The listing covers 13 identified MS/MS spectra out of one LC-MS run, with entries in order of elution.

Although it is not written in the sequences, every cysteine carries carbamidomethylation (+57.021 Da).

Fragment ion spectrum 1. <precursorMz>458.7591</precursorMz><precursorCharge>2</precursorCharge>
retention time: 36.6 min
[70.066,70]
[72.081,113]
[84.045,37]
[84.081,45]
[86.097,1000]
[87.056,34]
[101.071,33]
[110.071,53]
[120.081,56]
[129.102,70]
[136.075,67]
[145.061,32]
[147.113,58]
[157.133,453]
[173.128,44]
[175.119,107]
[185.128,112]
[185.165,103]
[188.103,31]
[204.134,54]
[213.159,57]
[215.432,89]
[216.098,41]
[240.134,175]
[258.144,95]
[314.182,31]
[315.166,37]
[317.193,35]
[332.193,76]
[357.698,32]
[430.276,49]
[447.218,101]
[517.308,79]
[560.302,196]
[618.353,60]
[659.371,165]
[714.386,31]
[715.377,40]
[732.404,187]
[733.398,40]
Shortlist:
1. GSIVLDQGK (99%)
Mods: none
Precursor mass error: +1.2 ppm
Cleavages seen: 7 of 8
Labelled peaks: y1 = 147.113 | y2 = 204.134 | y3 = 332.193 | y4 = 447.218 | y5 = 560.302 | y6 = 659.371 | b2 = 145.061 | b3 = 258.144 | y1-18 = 129.102 | y3-18 = 314.182 | y3-17 = 315.166 | b3-18 = 240.134 | internal-IV-28 = 185.165 | internal-IV = 213.159 | imm V = 72.081 | imm Q-17 = 84.045 | imm K-17 = 84.081 | imm L/I = 86.097 | imm Q = 101.071

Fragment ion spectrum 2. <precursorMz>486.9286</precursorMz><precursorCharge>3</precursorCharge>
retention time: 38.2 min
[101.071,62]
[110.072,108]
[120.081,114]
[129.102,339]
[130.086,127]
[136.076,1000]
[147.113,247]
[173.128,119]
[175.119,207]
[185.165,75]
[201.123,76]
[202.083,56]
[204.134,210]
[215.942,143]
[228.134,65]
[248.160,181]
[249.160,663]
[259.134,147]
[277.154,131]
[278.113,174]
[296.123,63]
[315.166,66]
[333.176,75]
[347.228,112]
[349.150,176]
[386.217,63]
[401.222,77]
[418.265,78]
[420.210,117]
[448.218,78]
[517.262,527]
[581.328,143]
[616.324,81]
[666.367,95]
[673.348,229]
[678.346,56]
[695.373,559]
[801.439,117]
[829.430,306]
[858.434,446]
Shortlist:
1. LNNRPAYLPSEGK (99%)
Mods: none
Precursor mass error: +0.9 ppm
Cleavages seen: 9 of 12
Labelled peaks: y1 = 147.113 | y2 = 204.134 | y3 = 333.176 | y4 = 420.210 | y5 = 517.262 | y5^2 = 259.134 | y11^2 = 616.324 | y12^2 = 673.348 | b2 = 228.134 | b6 = 666.367 | b7 = 829.430 | y1-18 = 129.102 | y1-17 = 130.086 | y3-18 = 315.166 | a7 = 801.439 | internal-YL-28 = 249.160 | internal-YL = 277.154 | imm Y = 136.076

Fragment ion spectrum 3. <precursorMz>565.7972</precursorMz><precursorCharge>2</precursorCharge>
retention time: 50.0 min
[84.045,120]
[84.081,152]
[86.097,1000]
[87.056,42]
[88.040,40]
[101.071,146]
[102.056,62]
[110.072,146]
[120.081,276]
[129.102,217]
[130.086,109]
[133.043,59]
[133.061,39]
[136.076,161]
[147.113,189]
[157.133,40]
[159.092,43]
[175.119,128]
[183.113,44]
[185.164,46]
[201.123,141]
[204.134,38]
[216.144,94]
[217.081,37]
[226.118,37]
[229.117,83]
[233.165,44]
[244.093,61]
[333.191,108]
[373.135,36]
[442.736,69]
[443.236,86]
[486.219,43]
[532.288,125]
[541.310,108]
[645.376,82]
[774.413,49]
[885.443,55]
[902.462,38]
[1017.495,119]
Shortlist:
1. IDQEIAQWK (99%)
Mods: none
Precursor mass error: +2.7 ppm
Cleavages seen: 7 of 8
Labelled peaks: y1 = 147.113 | y2 = 333.191 | y4 = 532.288 | y5 = 645.376 | y6 = 774.413 | y7 = 902.462 | y8 = 1017.495 | b2 = 229.117 | b4 = 486.219 | y1-18 = 129.102 | y1-17 = 130.086 | y3-18 = 443.236 | y7-17 = 885.443 | y7-18^2 = 442.736 | a2 = 201.123 | internal-DQ = 244.093 | internal-DQE = 373.135 | imm E-18 = 84.045 | imm K-17 = 84.081 | imm L/I = 86.097 | imm D = 88.040 | imm Q = 101.071 | imm E = 102.056 | imm W = 159.092

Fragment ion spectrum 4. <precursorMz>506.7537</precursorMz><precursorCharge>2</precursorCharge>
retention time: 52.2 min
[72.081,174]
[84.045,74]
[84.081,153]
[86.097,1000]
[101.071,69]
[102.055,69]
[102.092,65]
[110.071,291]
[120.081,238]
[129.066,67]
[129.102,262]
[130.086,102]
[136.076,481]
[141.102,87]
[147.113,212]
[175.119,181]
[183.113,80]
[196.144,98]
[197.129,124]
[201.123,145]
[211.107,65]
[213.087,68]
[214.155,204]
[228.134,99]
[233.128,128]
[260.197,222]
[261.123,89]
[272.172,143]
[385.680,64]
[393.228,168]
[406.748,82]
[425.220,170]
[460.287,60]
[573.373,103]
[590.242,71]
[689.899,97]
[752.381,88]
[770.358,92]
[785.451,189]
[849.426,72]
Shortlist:
1. YPYDVDLK (95%)
Mods: none
Precursor mass error: +1.5 ppm
Cleavages seen: 4 of 7
Labelled peaks: y1 = 147.113 | y2 = 260.197 | y6 = 752.381 | y7 = 849.426 | y7^2 = 425.220 | b2 = 261.123 | y1-18 = 129.102 | y1-17 = 130.086 | a2 = 233.128 | internal-PYDVD = 590.242 | imm V = 72.081 | imm K-17 = 84.081 | imm L/I = 86.097 | imm Y = 136.076

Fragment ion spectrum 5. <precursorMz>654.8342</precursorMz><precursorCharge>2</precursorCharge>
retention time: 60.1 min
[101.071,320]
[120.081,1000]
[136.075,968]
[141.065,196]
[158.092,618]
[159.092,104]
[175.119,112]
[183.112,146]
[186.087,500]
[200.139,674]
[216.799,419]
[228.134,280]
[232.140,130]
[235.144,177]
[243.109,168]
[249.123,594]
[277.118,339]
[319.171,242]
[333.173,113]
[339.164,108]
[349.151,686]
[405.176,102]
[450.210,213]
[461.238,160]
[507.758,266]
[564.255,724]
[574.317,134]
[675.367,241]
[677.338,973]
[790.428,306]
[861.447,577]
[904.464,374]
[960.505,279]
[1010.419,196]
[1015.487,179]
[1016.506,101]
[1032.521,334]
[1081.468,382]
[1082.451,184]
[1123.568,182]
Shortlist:
1. NAYVWTLQEGK (99%)
Mods: none
Precursor mass error: +2.2 ppm
Cleavages seen: 7 of 10
Labelled peaks: y3 = 333.173 | y4 = 461.238 | y5 = 574.317 | y6 = 675.367 | y7 = 861.447 | y8 = 960.505 | y9 = 1123.568 | b2 = 186.087 | b3 = 349.151 | a2 = 158.092 | imm Q = 101.071 | imm Y = 136.075 | imm W = 159.092

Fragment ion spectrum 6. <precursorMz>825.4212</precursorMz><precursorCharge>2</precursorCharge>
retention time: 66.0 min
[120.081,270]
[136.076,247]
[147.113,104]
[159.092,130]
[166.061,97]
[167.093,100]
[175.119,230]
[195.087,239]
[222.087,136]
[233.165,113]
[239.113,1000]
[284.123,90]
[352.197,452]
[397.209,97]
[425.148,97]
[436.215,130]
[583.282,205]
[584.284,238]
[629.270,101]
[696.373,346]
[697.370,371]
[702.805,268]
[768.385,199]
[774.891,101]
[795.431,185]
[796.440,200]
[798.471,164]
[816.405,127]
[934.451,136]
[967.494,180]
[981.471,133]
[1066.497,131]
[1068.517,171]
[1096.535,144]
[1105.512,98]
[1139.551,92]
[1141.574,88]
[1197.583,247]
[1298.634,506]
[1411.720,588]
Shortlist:
1. THLTTESFALSTWR (99%)
Mods: none
Precursor mass error: +4.2 ppm
Cleavages seen: 7 of 13
Labelled peaks: y1 = 175.119 | y8 = 967.494 | y9 = 1096.535 | y10 = 1197.583 | y11 = 1298.634 | y12 = 1411.720 | y13^2 = 774.891 | b2 = 239.113 | b3 = 352.197 | prec-18^2 = 816.405 | imm F = 120.081 | imm W = 159.092

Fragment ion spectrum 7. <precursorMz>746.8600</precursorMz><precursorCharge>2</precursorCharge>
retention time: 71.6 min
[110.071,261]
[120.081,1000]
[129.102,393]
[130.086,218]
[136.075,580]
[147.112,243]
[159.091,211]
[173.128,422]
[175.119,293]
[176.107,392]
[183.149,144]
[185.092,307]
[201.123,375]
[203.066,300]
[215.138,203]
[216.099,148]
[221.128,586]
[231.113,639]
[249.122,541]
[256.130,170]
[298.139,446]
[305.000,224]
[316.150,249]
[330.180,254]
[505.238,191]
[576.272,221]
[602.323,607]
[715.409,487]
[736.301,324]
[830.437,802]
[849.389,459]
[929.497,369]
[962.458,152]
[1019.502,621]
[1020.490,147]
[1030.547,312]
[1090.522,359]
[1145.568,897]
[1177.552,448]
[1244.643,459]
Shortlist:
1. DSLSAGIICAGWDK (99%)
Mods: only the fixed ones
Precursor mass error: +1.8 ppm
Cleavages seen: 10 of 13
Labelled peaks: y1 = 147.112 | y4 = 505.238 | y5 = 576.272 | y6 = 736.301 | y7 = 849.389 | y8 = 962.458 | y9 = 1019.502 | y10 = 1090.522 | y11 = 1177.552 | b2 = 203.066 | b3 = 316.150 | y1-18 = 129.102 | y1-17 = 130.086 | b3-18 = 298.139 | internal-SAG = 216.099 | imm W = 159.091
Probable second peptide in the scan: FTVDTVDIGQLER (2+), giving y1 = 175.119 | b2 = 249.122 | y5 = 602.323 | y6 = 715.409 | y7 = 830.437 | y8 = 929.497 | y9 = 1030.547 | y10 = 1145.568 | y11 = 1244.643

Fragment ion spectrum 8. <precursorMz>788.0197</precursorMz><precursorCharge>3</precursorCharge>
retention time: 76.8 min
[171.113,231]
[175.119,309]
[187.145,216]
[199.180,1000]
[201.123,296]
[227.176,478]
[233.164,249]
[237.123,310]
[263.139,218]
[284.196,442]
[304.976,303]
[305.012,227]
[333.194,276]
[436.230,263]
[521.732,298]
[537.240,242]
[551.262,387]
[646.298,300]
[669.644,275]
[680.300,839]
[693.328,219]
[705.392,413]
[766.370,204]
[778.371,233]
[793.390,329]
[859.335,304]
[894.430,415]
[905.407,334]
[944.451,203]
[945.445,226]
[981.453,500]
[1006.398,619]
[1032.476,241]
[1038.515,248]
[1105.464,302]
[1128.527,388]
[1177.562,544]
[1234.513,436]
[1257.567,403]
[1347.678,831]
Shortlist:
1. DGRPSGECFVEFTTIDDFNR (90%)
Mods: only the fixed ones
Precursor mass error: +1.7 ppm
Cleavages seen: 8 of 19
Labelled peaks: y1 = 175.119 | y3 = 436.230 | y4 = 551.262 | y8 = 981.453 | y9 = 1128.527 | y10 = 1257.567 | b8 = 859.335 | b9 = 1006.398 | b10 = 1105.464 | b11 = 1234.513

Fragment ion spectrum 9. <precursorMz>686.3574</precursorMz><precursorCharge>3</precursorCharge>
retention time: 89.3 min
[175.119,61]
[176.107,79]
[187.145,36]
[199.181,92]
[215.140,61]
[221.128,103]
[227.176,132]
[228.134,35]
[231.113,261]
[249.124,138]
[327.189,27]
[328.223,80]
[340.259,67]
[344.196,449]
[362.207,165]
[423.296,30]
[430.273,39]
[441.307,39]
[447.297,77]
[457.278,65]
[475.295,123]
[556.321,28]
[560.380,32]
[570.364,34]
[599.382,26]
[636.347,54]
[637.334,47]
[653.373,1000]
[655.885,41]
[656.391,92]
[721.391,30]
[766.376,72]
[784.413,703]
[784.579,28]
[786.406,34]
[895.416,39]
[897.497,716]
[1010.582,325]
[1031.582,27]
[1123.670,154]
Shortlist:
1. LPPEIGNLTNLEEFDISR (90%)
Mods: none
Precursor mass error: +1.3 ppm
Cleavages seen: 5 of 17
Labelled peaks: y1 = 175.119 | y5 = 637.334 | y6 = 766.376 | y7 = 895.416 | b7 = 721.391

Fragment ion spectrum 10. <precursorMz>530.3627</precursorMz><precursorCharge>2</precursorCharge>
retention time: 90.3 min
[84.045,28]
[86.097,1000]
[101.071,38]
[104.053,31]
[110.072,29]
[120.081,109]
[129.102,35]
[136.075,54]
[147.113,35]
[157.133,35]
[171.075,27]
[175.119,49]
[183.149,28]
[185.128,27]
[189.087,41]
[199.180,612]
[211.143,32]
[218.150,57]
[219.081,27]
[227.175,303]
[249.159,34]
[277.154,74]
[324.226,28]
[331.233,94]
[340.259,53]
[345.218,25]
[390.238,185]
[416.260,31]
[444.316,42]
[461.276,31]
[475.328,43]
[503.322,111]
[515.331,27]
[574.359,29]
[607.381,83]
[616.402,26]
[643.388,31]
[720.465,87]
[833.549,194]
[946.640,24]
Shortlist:
1. IILLYIIAK (99%)
Mods: none
Precursor mass error: +0.5 ppm
Cleavages seen: 8 of 8
Labelled peaks: y1 = 147.113 | y2 = 218.150 | y3 = 331.233 | y4 = 444.316 | y5 = 607.381 | y6 = 720.465 | y7 = 833.549 | y8 = 946.640 | b2 = 227.175 | b3 = 340.259 | b5 = 616.402 | y1-18 = 129.102 | a2 = 199.180 | internal-IA-28 = 157.133 | internal-IA = 185.128 | internal-LY-28 = 249.159 | internal-LY = 277.154 | internal-LLY = 390.238 | internal-YIIA = 461.276 | internal-ILLY = 503.322 | imm L/I = 86.097 | imm Y = 136.075

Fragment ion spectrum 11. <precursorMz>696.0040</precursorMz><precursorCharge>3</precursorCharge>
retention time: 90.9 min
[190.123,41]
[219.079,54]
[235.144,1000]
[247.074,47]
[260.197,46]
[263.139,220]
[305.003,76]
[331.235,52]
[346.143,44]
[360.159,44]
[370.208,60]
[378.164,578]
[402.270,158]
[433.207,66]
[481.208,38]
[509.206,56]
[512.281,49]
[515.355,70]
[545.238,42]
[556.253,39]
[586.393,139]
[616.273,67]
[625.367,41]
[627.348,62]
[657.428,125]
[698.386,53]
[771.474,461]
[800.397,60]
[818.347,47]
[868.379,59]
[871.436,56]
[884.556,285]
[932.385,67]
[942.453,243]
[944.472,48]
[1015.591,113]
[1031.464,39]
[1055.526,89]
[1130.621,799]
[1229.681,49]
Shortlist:
1. RLEDLAEDIVNDFAYM(ox)R (90%)
Mods: oxidation on M16
Precursor mass error: +3.1 ppm
Cleavages seen: 7 of 16
Labelled peaks: y4 = 556.253 | y6 = 818.347 | y7 = 932.385 | y8 = 1031.464 | b5 = 627.348 | b6 = 698.386 | b8 = 942.453 | b9 = 1055.526

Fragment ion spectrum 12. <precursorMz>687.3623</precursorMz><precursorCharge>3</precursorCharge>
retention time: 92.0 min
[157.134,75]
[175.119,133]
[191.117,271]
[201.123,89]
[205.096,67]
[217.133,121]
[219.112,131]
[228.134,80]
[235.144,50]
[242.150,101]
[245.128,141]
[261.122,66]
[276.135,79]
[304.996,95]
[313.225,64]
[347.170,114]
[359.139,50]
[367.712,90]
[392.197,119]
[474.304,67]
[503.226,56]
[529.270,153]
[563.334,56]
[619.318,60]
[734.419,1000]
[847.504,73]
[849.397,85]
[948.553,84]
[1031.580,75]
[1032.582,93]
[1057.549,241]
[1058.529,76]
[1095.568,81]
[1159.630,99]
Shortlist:
1. AFQPFFVQM(ox)TLPYSVIR (99%)
Mods: oxidation on M9
Precursor mass error: +2.4 ppm
Cleavages seen: 8 of 16
Labelled peaks: y1 = 175.119 | y4 = 474.304 | y6 = 734.419 | y6^2 = 367.712 | y7 = 847.504 | y8 = 948.553 | y9 = 1095.568 | b2 = 219.112 | b3 = 347.170 | a2 = 191.117 | internal-PF-28 = 217.133 | internal-VQ = 228.134 | internal-PF = 245.128 | internal-PY = 261.122 | internal-FQ = 276.135 | internal-PFF = 392.197

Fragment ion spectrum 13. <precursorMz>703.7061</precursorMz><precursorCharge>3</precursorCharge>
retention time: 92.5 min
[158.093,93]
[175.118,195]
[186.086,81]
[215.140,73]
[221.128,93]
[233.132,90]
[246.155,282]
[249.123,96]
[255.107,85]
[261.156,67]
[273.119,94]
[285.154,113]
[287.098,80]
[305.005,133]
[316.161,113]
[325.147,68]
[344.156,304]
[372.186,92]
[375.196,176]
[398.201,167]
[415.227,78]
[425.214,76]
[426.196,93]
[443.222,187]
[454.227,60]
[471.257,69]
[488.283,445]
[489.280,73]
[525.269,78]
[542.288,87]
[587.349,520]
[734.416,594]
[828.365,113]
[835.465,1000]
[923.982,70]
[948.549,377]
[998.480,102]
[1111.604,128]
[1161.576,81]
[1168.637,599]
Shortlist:
1. GTNAVVGDNIGYITFVLEAR (99%)
Mods: none
Precursor mass error: +3.0 ppm
Cleavages seen: 14 of 19
Labelled peaks: y1 = 175.118 | y2 = 246.155 | y3 = 375.196 | y4 = 488.283 | y5 = 587.349 | y6 = 734.416 | y7 = 835.465 | y8 = 948.549 | y9 = 1111.604 | y10 = 1168.637 | b3 = 273.119 | b4 = 344.156 | b5 = 443.222 | b6 = 542.288 | b11 = 998.480 | y1-17 = 158.093 | y4-17 = 471.257 | b3-18 = 255.107 | b5-18 = 425.214 | b5-17 = 426.196 | b6-17 = 525.269 | a4 = 316.161 | a5 = 415.227 | internal-NA = 186.086 | internal-IT = 215.140 | internal-TF-28 = 221.128 | internal-TF = 249.123 | internal-NAV = 285.154 | internal-GDN = 287.098

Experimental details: Proteolysis was carried out with trypsin. MS instrument: Q Exactive HF-X | fragmentation: HCD.